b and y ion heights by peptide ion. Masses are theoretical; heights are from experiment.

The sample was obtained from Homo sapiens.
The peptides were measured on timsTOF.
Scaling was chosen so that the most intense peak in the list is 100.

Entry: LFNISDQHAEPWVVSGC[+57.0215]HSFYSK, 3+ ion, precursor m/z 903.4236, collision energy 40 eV
1281.579 ... 64 b22^2
1270.589 ... 37 y11
1224.556 ... 62 y21^2
1171.520 ... 19 y10
1167.534 ... 48 y20^2
1156.531 ... 23 b20^2
1155.543 ... 17 b10
1110.992 ... 46 y19^2
1082.997 ... 88 b19^2
1072.452 ... 32 y9
1009.963 ... 10 y17^2
985.420 ... 16 y8
955.463 ... 50 b8
945.933 ... 54 y16^2
928.398 ... 51 y7
877.404 ... 67 y15^2
862.426 ... 21 b15^2
818.910 ... 81 b14^2
777.364 ... 57 y13^2
769.375 ... 85 b13^2
768.367 ... 54 y6
719.841 ... 49 b12^2
690.346 ... 28 b6
635.798 ... 81 y11^2
631.309 ... 100 y5
626.801 ... 88 b11^2
586.264 ... 91 y10^2
578.275 ... 63 b10^2
575.319 ... 69 b5
536.729 ... 48 y9^2
488.287 ... 34 b4
397.208 ... 18 y3
375.203 ... 84 b3
261.160 ... 38 b2

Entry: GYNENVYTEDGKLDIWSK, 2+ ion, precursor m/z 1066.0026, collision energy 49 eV
1454.716 ... 76 y12
1061.563 ... 73 y9
946.536 ... 100 y8
761.419 ... 14 y6
677.289 ... 52 b6
648.335 ... 86 y5
578.221 ... 80 b5
533.308 ... 59 y4
420.224 ... 74 y3

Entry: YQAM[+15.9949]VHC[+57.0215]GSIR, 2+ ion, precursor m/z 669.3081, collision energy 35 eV
1050.413 ... 57 b9
1046.487 ... 27 y9
975.450 ... 43 y8
828.414 ... 34 y7
746.329 ... 73 b6
729.346 ... 43 y6
609.270 ... 58 b5
592.287 ... 55 y5
432.257 ... 61 y4
363.166 ... 22 b3
292.129 ... 100 b2

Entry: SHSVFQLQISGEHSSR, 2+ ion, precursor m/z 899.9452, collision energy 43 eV
1241.623 ... 27 y11
1040.552 ... 7 b9
1000.481 ... 39 y9
799.410 ... 26 b7
759.338 ... 75 y7
686.326 ... 29 b6
672.306 ... 100 y6
558.267 ... 77 b5
411.199 ... 69 b4